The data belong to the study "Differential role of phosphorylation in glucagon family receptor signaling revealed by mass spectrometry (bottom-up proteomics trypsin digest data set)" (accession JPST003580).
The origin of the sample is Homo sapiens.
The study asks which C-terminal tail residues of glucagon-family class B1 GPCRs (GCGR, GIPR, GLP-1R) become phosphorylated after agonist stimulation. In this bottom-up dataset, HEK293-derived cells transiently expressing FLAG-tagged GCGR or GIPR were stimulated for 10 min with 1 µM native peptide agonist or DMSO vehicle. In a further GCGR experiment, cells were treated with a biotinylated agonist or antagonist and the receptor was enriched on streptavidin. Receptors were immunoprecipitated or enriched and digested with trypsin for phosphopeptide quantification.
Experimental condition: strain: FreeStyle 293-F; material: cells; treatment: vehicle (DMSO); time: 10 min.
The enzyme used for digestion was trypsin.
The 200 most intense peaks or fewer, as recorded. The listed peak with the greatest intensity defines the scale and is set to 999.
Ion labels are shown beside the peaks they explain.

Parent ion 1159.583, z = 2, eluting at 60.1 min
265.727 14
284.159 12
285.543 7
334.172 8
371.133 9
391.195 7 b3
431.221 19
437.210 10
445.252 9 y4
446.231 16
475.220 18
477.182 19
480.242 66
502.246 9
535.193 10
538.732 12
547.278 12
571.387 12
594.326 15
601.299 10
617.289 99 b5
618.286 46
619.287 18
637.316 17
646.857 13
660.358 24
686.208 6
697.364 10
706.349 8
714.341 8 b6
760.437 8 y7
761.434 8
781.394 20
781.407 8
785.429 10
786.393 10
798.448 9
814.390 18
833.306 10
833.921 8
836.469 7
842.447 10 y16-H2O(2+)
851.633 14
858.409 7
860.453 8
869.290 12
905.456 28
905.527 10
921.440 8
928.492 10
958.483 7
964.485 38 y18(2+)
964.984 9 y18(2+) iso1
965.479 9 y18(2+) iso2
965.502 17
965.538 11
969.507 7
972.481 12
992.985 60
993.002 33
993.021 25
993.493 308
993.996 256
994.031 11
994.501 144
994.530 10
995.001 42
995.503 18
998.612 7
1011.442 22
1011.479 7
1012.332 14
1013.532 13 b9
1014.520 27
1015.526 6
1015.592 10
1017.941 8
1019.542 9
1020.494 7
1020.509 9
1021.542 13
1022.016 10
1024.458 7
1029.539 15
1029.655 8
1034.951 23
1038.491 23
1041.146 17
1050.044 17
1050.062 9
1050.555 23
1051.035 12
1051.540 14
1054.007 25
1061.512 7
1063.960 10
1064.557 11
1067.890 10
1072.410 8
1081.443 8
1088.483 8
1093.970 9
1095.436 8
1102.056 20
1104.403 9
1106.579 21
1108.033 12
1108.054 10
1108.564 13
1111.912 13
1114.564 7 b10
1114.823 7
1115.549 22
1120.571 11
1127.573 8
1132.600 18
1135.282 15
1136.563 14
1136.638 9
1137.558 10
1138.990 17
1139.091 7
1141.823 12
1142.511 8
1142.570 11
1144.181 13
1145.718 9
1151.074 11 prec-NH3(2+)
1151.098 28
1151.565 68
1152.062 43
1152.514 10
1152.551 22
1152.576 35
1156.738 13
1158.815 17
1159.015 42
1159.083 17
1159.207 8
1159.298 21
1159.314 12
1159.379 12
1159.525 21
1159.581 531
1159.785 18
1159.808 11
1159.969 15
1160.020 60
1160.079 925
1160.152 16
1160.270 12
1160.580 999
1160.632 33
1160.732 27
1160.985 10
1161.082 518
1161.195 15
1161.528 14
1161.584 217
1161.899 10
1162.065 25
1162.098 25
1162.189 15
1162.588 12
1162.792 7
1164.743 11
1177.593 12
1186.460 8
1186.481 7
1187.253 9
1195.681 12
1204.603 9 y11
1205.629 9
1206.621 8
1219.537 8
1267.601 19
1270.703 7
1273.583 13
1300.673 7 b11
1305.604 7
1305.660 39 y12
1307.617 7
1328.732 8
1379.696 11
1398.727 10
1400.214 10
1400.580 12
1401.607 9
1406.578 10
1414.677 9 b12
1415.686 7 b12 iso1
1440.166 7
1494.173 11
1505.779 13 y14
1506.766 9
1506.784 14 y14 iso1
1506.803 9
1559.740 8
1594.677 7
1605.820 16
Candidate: (cam)-GYLPEPVTVTWNSGTLTNGVR
Conf.: 0.40
Observed mass: 2317.151 Da